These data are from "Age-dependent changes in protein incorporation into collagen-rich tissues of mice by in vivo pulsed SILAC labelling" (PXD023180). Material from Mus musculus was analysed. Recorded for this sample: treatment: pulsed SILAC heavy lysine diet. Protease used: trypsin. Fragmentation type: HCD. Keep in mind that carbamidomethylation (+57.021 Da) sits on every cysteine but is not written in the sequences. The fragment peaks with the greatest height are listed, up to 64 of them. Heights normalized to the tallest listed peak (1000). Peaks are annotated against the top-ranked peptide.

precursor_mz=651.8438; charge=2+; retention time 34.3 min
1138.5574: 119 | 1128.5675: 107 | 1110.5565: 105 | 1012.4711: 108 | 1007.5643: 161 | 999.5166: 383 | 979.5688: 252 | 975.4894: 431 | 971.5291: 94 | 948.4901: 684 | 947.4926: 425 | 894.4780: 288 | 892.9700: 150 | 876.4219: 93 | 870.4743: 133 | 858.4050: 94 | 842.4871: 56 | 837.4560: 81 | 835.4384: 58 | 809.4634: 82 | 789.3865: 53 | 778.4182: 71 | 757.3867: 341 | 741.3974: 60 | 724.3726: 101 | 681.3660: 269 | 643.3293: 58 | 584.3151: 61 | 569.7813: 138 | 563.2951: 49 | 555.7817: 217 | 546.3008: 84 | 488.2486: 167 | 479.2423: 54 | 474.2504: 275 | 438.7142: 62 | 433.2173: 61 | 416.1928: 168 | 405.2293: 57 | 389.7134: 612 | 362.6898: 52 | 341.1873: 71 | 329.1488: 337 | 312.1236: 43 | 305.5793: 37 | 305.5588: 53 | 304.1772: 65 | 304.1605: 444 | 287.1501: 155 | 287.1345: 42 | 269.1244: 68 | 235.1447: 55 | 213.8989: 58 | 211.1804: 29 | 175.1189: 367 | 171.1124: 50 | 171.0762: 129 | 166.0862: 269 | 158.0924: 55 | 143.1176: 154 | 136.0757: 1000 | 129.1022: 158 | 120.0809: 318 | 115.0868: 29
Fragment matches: 304.1605 [y2+], 999.5166 [b8+], 175.1189 [y1+], 757.3867 [b6+], 120.0809 [imm F], 555.7817 [b9-H2O++], 416.1928 [b3-NH3+], 287.1501 [b2-NH3+], 870.4743 [b7+], 1128.5675 [b9+], 1110.5565 [b9-H2O+], 971.5291 [a8+], 546.3008 [b4+], 304.1772 [b2+], 433.2173 [b3+], 643.3293 [prec-NH3++], 405.2293 [a3+], 842.4871 [a7+], 158.0924 [y1-NH3+], 287.1345 [y2-NH3+]
Potential peptides:
#1 FRELPNIEER 99%
Molecular formula: C57H91N17O18; Calculated monoisotopic mass: 1301.6728 Da; Mass error: +0.2 ppm; Share of listed intensity explained: 30%; Cleavages seen: 7 of 9; Source protein: Collagen alpha-3(VI) chain (Col6a3, E9PWQ3); Taxon: Mus musculus; Cleavage: one end was not made by the enzyme; Residues whose order the peaks leave open: F1-R2, P5-N6